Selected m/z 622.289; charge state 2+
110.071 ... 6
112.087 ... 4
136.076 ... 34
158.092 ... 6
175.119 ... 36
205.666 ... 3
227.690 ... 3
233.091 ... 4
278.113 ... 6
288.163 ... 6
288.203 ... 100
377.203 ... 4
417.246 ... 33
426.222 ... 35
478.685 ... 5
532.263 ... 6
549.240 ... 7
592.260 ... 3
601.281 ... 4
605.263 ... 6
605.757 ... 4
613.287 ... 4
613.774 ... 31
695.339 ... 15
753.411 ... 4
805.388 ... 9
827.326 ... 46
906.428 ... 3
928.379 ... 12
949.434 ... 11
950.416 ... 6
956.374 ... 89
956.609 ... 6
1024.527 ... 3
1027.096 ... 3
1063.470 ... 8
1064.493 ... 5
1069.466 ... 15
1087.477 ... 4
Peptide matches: {"YNDRYDEIR": "almost certain, 99%"}
PTMs: none
Elemental formula: C53H78N16O19
Bond coverage: 6 of 8
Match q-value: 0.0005
From protein: Large ribosomal subunit protein eL8 (RPL7A, P62424)
Location: 226-234
Peak labels: 175.119 [y1] | 288.203 [y2] | 417.246 [y3] | 695.339 [y5] | 426.222 [y6 2+] | 278.113 [b2] | 549.240 [b4] | 827.326 [b6] | 956.374 [b7] | 478.685 [b7 2+] | 1069.466 [b8] | 158.092 [y1-NH3] | 949.434 [y7-NH3] | 1063.470 [y8-NH3] | 928.379 [a7] | 613.287 [p-H2O 2+] | 613.774 [p-NH3 2+] | 112.087 [imm(R-NH3)] | 136.076 [imm(Y)]

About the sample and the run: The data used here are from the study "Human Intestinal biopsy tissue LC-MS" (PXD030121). This sample is of Homo sapiens origin. Recorded for this sample: material: colon biopsy tissue; clinical group: severe ulcerative colitis; treatment: none (no infliximab history). Proteins were proteolysed with trypsin. The instrument was Orbitrap Exploris 480, and the fragmentation method was HCD.